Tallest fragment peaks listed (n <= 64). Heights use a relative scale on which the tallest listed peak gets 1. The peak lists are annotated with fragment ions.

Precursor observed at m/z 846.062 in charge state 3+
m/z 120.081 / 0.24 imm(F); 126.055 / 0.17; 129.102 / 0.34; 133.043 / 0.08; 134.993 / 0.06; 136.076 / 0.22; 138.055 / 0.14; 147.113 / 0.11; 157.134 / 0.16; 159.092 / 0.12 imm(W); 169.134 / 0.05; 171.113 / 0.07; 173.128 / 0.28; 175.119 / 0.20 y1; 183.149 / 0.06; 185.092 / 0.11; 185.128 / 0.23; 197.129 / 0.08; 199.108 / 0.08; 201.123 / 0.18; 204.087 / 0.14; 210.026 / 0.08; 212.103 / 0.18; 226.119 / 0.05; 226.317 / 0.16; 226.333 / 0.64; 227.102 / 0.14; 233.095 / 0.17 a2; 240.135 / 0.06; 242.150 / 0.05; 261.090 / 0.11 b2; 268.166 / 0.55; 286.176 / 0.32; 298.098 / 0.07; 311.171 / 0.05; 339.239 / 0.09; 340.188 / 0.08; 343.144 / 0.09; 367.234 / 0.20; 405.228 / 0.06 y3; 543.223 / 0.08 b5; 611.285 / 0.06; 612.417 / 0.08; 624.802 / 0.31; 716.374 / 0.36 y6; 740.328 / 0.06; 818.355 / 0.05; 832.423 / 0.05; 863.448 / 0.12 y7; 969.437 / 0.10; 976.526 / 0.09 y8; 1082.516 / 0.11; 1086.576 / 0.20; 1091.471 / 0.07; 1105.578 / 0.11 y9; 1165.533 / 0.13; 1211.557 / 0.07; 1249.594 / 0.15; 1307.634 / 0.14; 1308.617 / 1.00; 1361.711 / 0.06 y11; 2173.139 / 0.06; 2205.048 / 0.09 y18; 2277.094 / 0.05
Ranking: {"EMAPNMAEWDQKELFPVDVMR": "99%"}
Modified residues: none
Monoisotopic mass: 2535.1596 Da
Intensity explained: 18%
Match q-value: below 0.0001
Order not fixed by the main ion series: E1-M2, P4-N5, M6-D10, Q11-K12, P16-D18, V19-M20

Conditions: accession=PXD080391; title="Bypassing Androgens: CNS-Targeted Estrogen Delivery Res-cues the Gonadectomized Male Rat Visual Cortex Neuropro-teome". Sample from Rattus norvegicus. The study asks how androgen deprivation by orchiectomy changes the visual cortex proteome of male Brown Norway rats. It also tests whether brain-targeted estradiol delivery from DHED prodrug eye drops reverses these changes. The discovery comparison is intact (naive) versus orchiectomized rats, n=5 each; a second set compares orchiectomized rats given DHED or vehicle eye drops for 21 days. Recorded for this sample: strain: Brown Norway; material: visual cortex; treatment: orchiectomy. The proteins had been digested by trypsin. The instrument in this experiment was Orbitrap Exploris 480.